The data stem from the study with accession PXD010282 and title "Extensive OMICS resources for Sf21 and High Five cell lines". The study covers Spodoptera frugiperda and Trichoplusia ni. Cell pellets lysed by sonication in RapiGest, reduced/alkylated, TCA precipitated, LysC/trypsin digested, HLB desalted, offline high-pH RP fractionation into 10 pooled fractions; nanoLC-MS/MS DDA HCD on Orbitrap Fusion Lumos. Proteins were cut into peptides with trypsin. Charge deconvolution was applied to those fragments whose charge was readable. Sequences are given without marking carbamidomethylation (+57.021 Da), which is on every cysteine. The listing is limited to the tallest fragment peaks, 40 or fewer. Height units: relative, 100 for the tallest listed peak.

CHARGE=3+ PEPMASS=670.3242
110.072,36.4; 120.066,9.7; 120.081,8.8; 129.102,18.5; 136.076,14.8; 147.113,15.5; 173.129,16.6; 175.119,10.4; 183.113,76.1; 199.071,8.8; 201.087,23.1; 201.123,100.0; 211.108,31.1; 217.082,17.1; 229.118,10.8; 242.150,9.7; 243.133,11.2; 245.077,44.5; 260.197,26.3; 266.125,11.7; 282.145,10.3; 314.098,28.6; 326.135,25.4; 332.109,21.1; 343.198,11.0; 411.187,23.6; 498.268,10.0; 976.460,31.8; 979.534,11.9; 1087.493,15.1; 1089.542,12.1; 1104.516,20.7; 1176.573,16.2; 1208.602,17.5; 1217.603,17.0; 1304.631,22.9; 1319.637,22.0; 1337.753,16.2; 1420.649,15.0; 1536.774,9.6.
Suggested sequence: EVDESIQNDERPVHQLT
Probability: 0.90
Next best: none in contention
Molecular formula: C83H133N25O33; Precursor error: +0.5 ppm; Intensity explained: 40%; Cleavages seen: 6 of 16; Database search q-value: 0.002; Residues the ladder does not order: E1-V2, D3-E4, S5-Q7, N8-D9, E10-V13, H14-L16
Labelled peaks:
110.072,36.4 <immonium H>; 120.066,9.7 <y1>; 120.081,8.8 <?>; 129.102,18.5 <?>; 136.076,14.8 <?>; 147.113,15.5 <?>; 173.129,16.6 <?>; 175.119,10.4 <?>; 183.113,76.1 <?>; 199.071,8.8 <?>; 201.087,23.1 <?>; 201.123,100.0 <a2>; 211.108,31.1 <b2-H2O>; 217.082,17.1 <?>; 229.118,10.8 <b2>; 242.150,9.7 <?>; 243.133,11.2 <?>; 245.077,44.5 <?>; 260.197,26.3 <?>; 266.125,11.7 <?>; 282.145,10.3 <?>; 314.098,28.6 <DES-H2O internal>; 326.135,25.4 <b3-H2O>; 332.109,21.1 <DES internal>; 343.198,11.0 <y3-H2O>; 411.187,23.6 <?>; 498.268,10.0 <y4>; 976.460,31.8 <?>; 979.534,11.9 <y8>; 1087.493,15.1 <?>; 1089.542,12.1 <?>; 1104.516,20.7 <?>; 1176.573,16.2 <?>; 1208.602,17.5 <y10>; 1217.603,17.0 <?>; 1304.631,22.9 <?>; 1319.637,22.0 <y11-NH3>; 1337.753,16.2 <?>; 1420.649,15.0 <?>; 1536.774,9.6 <y13>.